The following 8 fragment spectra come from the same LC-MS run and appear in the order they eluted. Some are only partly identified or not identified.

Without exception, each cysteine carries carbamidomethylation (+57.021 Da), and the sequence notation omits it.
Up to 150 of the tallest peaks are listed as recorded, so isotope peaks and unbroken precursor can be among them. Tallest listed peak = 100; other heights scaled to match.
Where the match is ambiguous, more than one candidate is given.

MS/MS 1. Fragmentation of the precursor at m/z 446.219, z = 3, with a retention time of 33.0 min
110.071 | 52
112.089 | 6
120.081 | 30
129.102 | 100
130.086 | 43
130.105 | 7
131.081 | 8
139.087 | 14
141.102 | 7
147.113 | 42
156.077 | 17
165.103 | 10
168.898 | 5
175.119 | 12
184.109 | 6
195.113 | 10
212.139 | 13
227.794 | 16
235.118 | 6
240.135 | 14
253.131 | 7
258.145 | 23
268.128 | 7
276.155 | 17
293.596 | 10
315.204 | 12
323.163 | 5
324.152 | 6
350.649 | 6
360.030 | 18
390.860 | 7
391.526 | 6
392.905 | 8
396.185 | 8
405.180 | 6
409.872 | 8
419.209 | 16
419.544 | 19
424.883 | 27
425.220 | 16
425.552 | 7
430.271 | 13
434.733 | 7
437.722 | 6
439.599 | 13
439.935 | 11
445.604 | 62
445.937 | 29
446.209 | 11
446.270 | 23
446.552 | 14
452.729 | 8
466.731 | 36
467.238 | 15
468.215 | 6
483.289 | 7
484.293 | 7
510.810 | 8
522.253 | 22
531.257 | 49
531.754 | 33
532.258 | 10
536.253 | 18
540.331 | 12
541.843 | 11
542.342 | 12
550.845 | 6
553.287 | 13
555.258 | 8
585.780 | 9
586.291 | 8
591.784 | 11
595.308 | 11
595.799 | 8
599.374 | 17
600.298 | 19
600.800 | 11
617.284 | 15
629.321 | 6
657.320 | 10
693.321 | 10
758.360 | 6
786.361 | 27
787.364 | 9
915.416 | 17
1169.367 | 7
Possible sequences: {"M(ox)KELREEEEK": "99%"}
Modified residues: oxidation on M1; Theoretical neutral mass: 1335.6340 Da; Bonds covered: 5 of 9
Fragment annotation: 147.113 [y1], 276.155 [y2], 595.308 [y9++], 405.180 [b3], 466.731 [b7++], 531.257 [b8++], 129.102 [y1-H2O], 130.086 [y1-NH3], 258.145 [y2-H2O], 212.139 [b2-CH4SO], 915.416 [b7-NH3], 522.253 [b8-H2O++], 130.105 [y1-H2O isotope], 531.754 [b8++ isotope], 532.258 [b8++ 2nd isotope]

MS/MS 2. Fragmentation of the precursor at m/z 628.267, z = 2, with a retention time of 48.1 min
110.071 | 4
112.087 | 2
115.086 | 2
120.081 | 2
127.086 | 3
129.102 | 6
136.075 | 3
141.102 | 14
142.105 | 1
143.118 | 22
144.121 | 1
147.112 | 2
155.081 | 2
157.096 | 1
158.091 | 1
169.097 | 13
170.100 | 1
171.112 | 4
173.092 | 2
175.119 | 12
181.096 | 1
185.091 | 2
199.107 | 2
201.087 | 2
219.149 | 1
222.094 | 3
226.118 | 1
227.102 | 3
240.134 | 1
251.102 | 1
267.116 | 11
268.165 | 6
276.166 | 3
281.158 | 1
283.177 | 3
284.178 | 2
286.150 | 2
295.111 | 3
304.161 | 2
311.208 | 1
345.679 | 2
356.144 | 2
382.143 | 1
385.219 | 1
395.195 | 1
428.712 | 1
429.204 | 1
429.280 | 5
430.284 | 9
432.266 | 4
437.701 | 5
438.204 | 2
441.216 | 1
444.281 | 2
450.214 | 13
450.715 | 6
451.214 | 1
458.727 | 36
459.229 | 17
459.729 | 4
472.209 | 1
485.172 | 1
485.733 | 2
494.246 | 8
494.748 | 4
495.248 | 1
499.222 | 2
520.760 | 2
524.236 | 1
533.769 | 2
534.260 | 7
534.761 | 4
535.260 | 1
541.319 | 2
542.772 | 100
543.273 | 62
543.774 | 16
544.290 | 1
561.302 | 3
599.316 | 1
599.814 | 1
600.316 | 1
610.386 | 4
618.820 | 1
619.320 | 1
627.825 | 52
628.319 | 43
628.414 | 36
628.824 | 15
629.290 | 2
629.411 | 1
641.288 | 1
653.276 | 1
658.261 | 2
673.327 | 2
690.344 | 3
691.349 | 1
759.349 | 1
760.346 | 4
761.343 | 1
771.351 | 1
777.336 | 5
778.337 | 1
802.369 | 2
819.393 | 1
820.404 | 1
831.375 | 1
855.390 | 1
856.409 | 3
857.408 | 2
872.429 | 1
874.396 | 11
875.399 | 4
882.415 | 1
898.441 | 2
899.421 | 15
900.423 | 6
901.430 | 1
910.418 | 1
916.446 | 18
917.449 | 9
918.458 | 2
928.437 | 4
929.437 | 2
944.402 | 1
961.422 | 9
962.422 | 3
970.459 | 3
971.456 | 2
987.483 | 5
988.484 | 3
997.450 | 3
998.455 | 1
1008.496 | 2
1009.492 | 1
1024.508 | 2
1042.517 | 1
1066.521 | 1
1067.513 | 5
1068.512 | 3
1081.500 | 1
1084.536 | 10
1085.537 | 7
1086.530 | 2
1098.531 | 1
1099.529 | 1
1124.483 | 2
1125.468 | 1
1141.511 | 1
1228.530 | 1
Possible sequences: {"MYSPSEQEER": "90%"}
Modified residues: none; Theoretical neutral mass: 1254.5187 Da; Bonds covered: 6 of 9
Fragment annotation: 175.119 [y1], 304.161 [y2], 777.336 [y6], 874.396 [y7], 437.701 [y7++], 961.422 [y8], 1124.483 [y9], 295.111 [b2], 382.143 [b3], 158.091 [y1-NH3], 286.150 [y2-H2O], 944.402 [y8-NH3], 472.209 [y8-H2O++], 267.116 [a2], 112.087 [imm. R-NH3], 136.075 [imm. Y], 438.204 [y7++ isotope], 778.337 [y6 isotope], 875.399 [y7 isotope], 962.422 [y8 isotope]

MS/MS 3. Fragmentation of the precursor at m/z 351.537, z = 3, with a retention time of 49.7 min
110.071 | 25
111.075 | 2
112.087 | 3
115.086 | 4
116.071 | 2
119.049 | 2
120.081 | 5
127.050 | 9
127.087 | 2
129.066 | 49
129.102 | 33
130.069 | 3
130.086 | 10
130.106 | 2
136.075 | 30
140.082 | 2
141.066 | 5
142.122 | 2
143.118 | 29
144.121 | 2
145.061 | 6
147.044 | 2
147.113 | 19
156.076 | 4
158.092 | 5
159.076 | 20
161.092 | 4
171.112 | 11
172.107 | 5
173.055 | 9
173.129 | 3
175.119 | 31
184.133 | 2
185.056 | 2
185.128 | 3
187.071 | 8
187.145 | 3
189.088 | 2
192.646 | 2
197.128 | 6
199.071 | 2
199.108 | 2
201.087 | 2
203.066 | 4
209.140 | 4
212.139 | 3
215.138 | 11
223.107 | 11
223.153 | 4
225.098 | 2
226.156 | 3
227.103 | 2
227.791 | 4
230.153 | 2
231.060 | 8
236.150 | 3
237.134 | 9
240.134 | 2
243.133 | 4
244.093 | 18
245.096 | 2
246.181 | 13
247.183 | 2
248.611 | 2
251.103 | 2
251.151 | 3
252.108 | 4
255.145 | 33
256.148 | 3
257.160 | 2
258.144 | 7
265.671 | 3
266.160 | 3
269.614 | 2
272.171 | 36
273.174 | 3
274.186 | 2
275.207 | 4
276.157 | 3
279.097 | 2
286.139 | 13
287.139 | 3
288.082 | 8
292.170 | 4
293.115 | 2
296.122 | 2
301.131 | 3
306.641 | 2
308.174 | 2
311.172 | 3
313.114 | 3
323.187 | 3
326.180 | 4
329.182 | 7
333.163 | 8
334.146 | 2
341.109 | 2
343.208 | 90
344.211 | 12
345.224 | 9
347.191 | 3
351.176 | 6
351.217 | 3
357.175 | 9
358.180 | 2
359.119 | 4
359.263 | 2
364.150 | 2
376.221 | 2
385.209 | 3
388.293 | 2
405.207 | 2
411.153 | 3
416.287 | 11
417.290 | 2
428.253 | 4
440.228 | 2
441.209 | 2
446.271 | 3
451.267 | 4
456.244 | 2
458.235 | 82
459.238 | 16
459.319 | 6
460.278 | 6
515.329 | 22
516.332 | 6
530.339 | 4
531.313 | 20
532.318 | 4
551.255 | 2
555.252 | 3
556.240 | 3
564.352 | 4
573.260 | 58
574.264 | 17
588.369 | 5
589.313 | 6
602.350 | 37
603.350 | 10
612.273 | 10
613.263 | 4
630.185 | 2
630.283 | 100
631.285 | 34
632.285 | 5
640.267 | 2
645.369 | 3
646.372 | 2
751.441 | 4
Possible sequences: {"LTSYEALKK": "90%"}
Modified residues: none; Theoretical neutral mass: 1051.5914 Da; Bonds covered: 6 of 8
Fragment annotation: 147.113 [y1], 275.207 [y2], 388.293 [y3], 588.369 [y5], 376.221 [y6++], 251.151 [y6+++], 215.138 [b2], 129.102 [y1-H2O], 130.086 [y1-NH3], 197.128 [b2-H2O], 187.145 [a2], 136.075 [imm. Y], 130.106 [y1-H2O isotope]
Likely also present: VADGLVK, 2+, precursor 351.21. Ions: 171.112 [b2], 246.181 [y2], 286.139 [b3], 359.263 [y3], 416.287 [y4], 456.244 [b5], 531.313 [y5], 602.350 [y6]

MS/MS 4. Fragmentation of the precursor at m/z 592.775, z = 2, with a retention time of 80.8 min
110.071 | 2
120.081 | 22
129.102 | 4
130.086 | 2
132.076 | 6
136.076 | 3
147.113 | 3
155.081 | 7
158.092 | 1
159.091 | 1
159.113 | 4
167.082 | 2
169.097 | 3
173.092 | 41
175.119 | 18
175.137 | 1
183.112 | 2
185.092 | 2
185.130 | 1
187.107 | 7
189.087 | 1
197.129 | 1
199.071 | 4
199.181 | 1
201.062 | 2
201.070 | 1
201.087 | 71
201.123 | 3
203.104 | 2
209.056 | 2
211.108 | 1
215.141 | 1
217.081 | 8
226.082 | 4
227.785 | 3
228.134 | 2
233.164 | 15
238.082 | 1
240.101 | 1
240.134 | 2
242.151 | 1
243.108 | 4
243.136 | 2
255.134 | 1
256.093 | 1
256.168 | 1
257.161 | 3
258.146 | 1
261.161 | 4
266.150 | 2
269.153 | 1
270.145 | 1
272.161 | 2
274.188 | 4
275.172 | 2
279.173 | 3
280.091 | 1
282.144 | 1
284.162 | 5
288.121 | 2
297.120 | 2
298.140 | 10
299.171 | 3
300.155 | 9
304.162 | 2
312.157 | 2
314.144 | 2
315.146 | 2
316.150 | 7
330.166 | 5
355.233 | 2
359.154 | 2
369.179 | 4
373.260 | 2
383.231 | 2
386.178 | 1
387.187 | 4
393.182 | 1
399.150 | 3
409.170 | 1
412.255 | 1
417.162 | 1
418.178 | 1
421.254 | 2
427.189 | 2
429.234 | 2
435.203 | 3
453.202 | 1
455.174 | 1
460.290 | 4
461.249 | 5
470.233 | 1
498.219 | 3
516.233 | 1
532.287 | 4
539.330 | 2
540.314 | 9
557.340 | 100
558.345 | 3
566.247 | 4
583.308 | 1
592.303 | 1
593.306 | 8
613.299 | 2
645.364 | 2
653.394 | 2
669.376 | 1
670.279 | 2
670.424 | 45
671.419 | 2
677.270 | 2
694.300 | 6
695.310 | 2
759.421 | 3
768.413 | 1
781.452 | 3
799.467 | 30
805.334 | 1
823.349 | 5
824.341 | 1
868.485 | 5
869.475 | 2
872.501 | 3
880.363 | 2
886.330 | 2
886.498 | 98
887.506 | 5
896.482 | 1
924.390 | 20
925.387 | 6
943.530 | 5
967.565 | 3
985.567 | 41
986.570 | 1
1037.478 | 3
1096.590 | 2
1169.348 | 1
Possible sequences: {"FLTEQMMER": "90%"}
Modified residues: none; Theoretical neutral mass: 1183.5366 Da; Bonds covered: 8 of 8
Fragment annotation: 175.119 [y1], 304.162 [y2], 435.203 [y3], 566.247 [y4], 694.300 [y5], 823.349 [y6], 924.390 [y7], 1037.478 [y8], 261.161 [b2], 158.092 [y1-NH3], 418.178 [y3-NH3], 677.270 [y5-NH3], 805.334 [y6-H2O], 233.164 [a2], 120.081 [imm. F], 695.310 [y5 isotope], 925.387 [y7 isotope]

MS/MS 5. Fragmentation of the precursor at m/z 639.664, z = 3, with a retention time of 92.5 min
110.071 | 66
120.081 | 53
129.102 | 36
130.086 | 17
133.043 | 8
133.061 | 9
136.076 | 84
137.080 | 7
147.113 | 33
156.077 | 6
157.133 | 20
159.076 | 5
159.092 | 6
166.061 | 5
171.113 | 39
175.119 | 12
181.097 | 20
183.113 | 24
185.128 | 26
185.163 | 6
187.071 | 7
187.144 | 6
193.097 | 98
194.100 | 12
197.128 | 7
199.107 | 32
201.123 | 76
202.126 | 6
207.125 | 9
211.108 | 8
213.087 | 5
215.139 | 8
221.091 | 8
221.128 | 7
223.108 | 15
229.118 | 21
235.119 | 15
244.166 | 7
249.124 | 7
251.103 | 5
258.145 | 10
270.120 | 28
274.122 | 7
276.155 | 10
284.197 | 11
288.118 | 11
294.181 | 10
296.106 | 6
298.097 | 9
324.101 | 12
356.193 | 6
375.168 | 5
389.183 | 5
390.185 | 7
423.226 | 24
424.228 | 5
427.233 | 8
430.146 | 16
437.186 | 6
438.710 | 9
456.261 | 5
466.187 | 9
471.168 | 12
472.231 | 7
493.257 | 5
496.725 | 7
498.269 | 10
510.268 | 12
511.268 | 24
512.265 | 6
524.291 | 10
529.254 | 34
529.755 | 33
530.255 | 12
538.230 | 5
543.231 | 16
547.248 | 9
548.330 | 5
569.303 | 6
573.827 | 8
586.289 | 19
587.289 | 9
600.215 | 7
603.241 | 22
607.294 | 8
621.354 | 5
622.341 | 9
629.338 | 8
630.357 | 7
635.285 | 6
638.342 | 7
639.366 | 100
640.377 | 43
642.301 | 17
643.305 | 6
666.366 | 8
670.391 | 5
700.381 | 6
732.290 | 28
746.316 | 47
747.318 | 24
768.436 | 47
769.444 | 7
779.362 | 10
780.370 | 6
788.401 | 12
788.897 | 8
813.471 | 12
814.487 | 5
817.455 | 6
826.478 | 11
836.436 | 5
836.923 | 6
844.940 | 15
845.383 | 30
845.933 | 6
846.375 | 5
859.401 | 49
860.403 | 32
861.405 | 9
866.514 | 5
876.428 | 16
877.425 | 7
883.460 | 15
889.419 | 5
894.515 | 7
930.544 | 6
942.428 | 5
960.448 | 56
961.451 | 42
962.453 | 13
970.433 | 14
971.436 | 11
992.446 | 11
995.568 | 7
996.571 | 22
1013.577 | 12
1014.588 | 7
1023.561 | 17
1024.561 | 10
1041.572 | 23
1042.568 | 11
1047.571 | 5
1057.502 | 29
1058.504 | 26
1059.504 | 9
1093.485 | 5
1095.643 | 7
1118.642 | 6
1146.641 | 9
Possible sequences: {"GIDSSYRPTQKDVEPPK": "70%"}
Fragment annotation: 147.113 [y1], 244.166 [y2], 1041.572 [y9], 171.113 [b2], 779.362 [b7], 390.185 [b7++], 876.428 [b8], 438.710 [b8++], 129.102 [y1-H2O], 130.086 [y1-NH3], 1023.561 [y9-H2O], 859.401 [b8-NH3], 960.448 [b9-NH3], 258.145 [a3], 136.076 [imm. Y], 137.080 [imm. Y isotope], 780.370 [b7 isotope], 860.403 [b8-NH3 isotope], 861.405 [b8-NH3 2nd isotope], 877.425 [b8 isotope], 961.451 [b9-NH3 isotope], 962.453 [b9-NH3 2nd isotope], 1024.561 [y9-H2O isotope], 1042.568 [y9 isotope]
Likely also present: GYPTICYFEK, 2+, precursor 639.30. Ions: 221.091 [b2], 276.155 [y2], 423.226 [y3], 586.289 [y4], 746.316 [y5], 1057.502 [y8]

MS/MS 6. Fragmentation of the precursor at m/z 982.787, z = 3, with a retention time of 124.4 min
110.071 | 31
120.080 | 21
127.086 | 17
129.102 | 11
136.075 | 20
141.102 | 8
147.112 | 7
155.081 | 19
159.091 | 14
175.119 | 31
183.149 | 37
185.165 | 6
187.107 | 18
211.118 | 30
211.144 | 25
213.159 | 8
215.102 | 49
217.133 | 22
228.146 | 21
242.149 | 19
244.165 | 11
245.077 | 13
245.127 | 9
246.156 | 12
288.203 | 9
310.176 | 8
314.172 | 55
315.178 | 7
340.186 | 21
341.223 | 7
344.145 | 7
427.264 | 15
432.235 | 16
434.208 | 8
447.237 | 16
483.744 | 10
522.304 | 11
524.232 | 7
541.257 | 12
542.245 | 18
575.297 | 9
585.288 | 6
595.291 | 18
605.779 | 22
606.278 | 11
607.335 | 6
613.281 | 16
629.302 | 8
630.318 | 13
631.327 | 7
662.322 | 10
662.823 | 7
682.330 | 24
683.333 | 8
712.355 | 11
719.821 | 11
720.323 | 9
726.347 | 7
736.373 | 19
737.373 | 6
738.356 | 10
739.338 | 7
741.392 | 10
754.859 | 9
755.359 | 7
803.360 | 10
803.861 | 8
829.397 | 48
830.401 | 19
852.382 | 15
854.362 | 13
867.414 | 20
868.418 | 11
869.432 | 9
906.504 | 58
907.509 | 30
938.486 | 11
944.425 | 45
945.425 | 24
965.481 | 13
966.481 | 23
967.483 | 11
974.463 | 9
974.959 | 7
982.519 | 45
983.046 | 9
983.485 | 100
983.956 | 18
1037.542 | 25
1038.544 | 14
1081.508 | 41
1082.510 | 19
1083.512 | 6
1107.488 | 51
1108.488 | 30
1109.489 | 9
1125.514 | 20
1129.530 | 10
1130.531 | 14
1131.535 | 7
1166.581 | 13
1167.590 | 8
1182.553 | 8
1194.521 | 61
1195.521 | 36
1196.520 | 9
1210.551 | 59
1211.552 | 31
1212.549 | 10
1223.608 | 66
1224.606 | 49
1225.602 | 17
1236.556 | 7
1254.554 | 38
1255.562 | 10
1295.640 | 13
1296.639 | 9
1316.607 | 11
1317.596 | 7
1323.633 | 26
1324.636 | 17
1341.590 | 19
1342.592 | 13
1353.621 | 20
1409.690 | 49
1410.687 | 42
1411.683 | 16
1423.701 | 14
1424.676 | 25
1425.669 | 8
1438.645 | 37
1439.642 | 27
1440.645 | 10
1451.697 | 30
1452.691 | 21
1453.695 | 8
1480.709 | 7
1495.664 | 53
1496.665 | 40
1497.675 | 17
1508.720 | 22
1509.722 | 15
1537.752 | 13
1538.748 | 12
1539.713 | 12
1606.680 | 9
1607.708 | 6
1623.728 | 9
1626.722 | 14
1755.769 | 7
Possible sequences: {"ARPPGQEMVDELQGPFSYDFSYWAR": "99%"}
Modified residues: none; Theoretical neutral mass: 2945.3443 Da; Bonds covered: 19 of 24
Fragment annotation: 175.119 [y1], 246.156 [y2], 432.235 [y3], 682.330 [y5], 829.397 [y6], 944.425 [y7], 1107.488 [y8], 1194.521 [y9], 1341.590 [y10], 1438.645 [y11], 719.821 [y11++], 1495.664 [y12], 1623.728 [y13], 228.146 [b2], 607.335 [b6], 736.373 [b7], 867.414 [b8], 434.208 [b8++], 966.481 [b9], 483.744 [b9++], 1081.508 [b10], 541.257 [b10++], 1210.551 [b11], 605.779 [b11++], 1323.633 [b12], 662.322 [b12++], 1451.697 [b13], 726.347 [b13++], 1508.720 [b14], 754.859 [b14++], 803.360 [y13-H2O++], 1254.554 [y21-NH3++], 211.118 [b2-NH3], 938.486 [a9], 1182.553 [a11], 1295.640 [a12], 1423.701 [a13], 127.086 [internal-PG-CO], 155.081 [internal-PG], 187.107 [internal-VD-CO], 215.102 [internal-VD], 217.133 [internal-PF-CO], 242.149 [internal-LQ], 245.077 [internal-DE], 245.127 [internal-PF], 344.145 [internal-VDE], 120.080 [imm. F], 136.075 [imm. Y], 159.091 [imm. W], 606.278 [b11++ isotope], 662.823 [b12++ isotope], 683.333 [y5 isotope], 720.323 [y11++ isotope], 737.373 [b7 isotope], 755.359 [b14++ isotope], 803.861 [y13-H2O++ isotope], 830.401 [y6 isotope], 868.418 [b8 isotope], 945.425 [y7 isotope], 967.483 [b9 isotope], 1082.510 [b10 isotope], 1083.512 [b10 2nd isotope], 1108.488 [y8 isotope], 1109.489 [y8 2nd isotope], 1195.521 [y9 isotope], 1196.520 [y9 2nd isotope], 1211.552 [b11 isotope], 1212.549 [b11 2nd isotope], 1296.639 [a12 isotope], 1324.636 [b12 isotope], 1342.592 [y10 isotope], 1439.642 [y11 isotope], 1440.645 [y11 2nd isotope], 1452.691 [b13 isotope], 1453.695 [b13 2nd isotope], 1496.665 [y12 isotope], 1497.675 [y12 2nd isotope], 1509.722 [b14 isotope]

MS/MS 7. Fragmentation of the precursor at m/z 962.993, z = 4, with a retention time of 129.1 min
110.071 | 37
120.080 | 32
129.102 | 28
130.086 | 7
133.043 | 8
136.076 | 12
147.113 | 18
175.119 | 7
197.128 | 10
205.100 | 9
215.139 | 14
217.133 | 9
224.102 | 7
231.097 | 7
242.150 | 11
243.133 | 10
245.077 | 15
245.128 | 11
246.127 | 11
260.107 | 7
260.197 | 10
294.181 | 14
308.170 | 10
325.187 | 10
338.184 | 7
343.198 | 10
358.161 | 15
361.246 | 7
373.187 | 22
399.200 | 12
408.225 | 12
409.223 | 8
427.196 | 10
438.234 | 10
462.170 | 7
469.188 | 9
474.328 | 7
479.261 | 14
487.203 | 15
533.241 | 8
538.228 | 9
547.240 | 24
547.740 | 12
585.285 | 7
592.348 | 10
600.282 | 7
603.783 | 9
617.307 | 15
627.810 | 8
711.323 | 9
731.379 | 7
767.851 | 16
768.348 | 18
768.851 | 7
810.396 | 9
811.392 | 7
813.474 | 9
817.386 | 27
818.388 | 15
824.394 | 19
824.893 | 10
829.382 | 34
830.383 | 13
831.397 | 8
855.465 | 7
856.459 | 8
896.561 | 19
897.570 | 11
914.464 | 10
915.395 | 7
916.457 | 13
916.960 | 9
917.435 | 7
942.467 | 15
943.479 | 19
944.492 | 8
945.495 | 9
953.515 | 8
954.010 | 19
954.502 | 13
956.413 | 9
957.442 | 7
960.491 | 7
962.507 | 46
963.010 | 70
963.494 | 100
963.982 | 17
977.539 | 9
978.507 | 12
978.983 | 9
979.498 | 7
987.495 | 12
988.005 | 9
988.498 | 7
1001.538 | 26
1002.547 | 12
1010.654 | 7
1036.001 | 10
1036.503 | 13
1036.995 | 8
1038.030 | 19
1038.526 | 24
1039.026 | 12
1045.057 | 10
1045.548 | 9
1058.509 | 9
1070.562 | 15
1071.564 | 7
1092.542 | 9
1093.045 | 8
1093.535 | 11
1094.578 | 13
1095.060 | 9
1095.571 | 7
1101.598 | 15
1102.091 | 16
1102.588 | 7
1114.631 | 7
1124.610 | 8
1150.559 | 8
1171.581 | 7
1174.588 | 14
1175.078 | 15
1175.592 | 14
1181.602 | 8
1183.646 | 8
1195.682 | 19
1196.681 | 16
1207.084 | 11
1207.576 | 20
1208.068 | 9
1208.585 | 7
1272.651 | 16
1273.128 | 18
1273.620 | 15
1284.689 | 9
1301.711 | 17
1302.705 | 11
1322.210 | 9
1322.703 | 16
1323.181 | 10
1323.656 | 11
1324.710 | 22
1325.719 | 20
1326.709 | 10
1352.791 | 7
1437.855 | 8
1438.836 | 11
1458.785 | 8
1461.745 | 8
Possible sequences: {"IGHTGMETEHIVDNILAVSEMLSEKLPEKWQSVK": "90%"}
Modified residues: none; Theoretical neutral mass: 3847.9488 Da; Bonds covered: 14 of 33
Fragment annotation: 147.113 [y1], 1001.538 [y8], 1114.631 [y9], 1458.785 [y12], 1045.057 [y18++], 1101.598 [y19++], 1272.651 [y22++], 1322.210 [y23++], 308.170 [b3], 409.223 [b4], 956.413 [b9], 547.240 [b10++], 603.783 [b11++], 767.851 [b14++], 824.394 [b15++], 916.457 [b17++], 129.102 [y1-H2O], 130.086 [y1-NH3], 538.228 [b10-H2O++], 110.071 [imm. H], 547.740 [b10++ isotope], 768.348 [b14++ isotope], 768.851 [b14++ 2nd isotope], 824.893 [b15++ isotope], 916.960 [b17++ isotope], 1002.547 [y8 isotope], 1102.091 [y19++ isotope], 1102.588 [y19++ 2nd isotope], 1322.703 [y23++ isotope]
Likely also present: AGLTMNDIDAFEFHEAFSGQILANFK, 3+, precursor 962.79. Ions: 242.150 [b3], 294.181 [y2], 343.198 [b4], 408.225 [y3], 479.261 [y4], 592.348 [y5], 977.539 [y9], 1124.610 [y10], 1461.745 [y13]

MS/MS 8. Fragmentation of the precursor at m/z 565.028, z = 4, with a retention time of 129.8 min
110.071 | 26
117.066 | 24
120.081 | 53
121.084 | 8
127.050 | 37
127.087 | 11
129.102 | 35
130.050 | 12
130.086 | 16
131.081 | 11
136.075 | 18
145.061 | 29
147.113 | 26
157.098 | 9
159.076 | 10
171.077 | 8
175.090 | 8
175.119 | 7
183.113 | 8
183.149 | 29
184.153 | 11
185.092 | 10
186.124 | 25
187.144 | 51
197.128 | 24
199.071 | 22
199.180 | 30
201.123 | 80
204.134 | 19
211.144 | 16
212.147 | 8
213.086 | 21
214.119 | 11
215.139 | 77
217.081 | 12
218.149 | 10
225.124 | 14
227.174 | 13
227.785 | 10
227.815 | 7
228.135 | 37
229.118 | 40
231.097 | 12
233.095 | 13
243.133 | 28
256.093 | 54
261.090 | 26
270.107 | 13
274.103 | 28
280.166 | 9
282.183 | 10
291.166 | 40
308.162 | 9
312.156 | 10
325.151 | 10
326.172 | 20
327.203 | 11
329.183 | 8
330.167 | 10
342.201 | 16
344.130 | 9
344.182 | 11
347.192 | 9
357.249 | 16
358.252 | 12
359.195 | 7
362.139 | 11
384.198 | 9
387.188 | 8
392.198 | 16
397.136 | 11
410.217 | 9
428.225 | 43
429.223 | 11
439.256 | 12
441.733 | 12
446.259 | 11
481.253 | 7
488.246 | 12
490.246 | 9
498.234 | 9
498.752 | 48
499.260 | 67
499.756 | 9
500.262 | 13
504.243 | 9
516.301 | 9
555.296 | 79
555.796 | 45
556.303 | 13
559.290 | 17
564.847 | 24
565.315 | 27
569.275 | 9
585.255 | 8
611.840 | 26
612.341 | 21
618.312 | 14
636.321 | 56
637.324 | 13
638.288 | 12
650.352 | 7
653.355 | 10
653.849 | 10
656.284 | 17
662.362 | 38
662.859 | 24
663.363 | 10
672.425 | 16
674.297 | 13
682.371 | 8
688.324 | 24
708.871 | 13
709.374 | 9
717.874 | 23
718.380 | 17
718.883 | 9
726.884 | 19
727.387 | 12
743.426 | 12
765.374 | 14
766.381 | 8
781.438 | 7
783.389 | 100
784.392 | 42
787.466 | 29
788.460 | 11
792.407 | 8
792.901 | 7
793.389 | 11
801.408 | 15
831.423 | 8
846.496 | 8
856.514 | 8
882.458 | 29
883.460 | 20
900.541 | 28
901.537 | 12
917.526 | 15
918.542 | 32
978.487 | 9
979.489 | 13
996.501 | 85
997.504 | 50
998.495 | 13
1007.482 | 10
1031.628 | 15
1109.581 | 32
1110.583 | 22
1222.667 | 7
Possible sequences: {"GSELESAMETLINVFHAHSGK": "99%"}
Modified residues: none; Theoretical neutral mass: 2256.0845 Da; Bonds covered: 17 of 20
Fragment annotation: 147.113 [y1], 204.134 [y2], 291.166 [y3], 428.225 [y4], 499.260 [y5], 636.321 [y6], 783.389 [y7], 392.198 [y7++], 882.458 [y8], 441.733 [y8++], 996.501 [y9], 498.752 [y9++], 1109.581 [y10], 555.296 [y10++], 1222.667 [y11], 611.840 [y11++], 662.362 [y12++], 726.884 [y13++], 792.407 [y14++], 145.061 [b2], 274.103 [b3], 387.188 [b4], 674.297 [b7], 129.102 [y1-H2O], 130.086 [y1-NH3], 186.124 [y2-H2O], 410.217 [y4-H2O], 481.253 [y5-H2O], 618.312 [y6-H2O], 765.374 [y7-H2O], 978.487 [y9-H2O], 490.246 [y9-NH3++], 653.355 [y12-H2O++], 653.849 [y12-NH3++], 717.874 [y13-H2O++], 127.050 [b2-H2O], 256.093 [b3-H2O], 585.255 [b6-H2O], 656.284 [b7-H2O], 117.066 [a2], 359.195 [a4], 131.081 [internal-SA-CO], 159.076 [internal-SA], 187.144 [internal-TL-CO], 197.128 [internal-TL-H2O], 199.071 [internal-SE-H2O], 199.180 [internal-LI-CO], 213.086 [internal-ET-H2O], 214.119 [internal-NV], 215.139 [internal-TL], 217.081 [internal-SE], 225.124 [internal-EL-H2O], 227.174 [internal-LI], 228.135 [internal-IN], 231.097 [internal-ET], 233.095 [internal-ME-CO], 243.133 [internal-EL], 261.090 [internal-ME], 312.156 [internal-SEL-H2O], 326.172 [internal-ETL-H2O], 327.203 [internal-INV], 330.167 [internal-SEL], 344.130 [internal-MET-H2O], 344.182 [internal-ETL], 362.139 [internal-MET], 110.071 [imm. H], 120.081 [imm. F], 121.084 [imm. F isotope], 500.262 [y5 isotope], 555.796 [y10++ isotope], 556.303 [y10++ 2nd isotope], 612.341 [y11++ isotope], 637.324 [y6 isotope], 662.859 [y12++ isotope], 663.363 [y12++ 2nd isotope], 718.380 [y13-H2O++ isotope], 718.883 [y13-H2O++ 2nd isotope], 727.387 [y13++ isotope], 766.381 [y7-H2O isotope], 784.392 [y7 isotope], 792.901 [y14++ isotope], 883.460 [y8 isotope], 997.504 [y9 isotope], 1110.583 [y10 isotope]
Likely also present: DLLDLLVEAK, 2+, precursor 564.83. Ions: 218.149 [y2], 229.118 [b2], 342.201 [b3], 347.192 [y3], 446.259 [y4], 672.425 [y6], 900.541 [y8]

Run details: Organism: Mus musculus. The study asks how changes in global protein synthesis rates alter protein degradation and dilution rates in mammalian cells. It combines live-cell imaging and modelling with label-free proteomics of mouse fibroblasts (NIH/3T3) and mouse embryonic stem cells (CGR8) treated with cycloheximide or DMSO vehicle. The digestion used trypsin. MS instrument: Orbitrap Exploris 480 | fragmentation: HCD.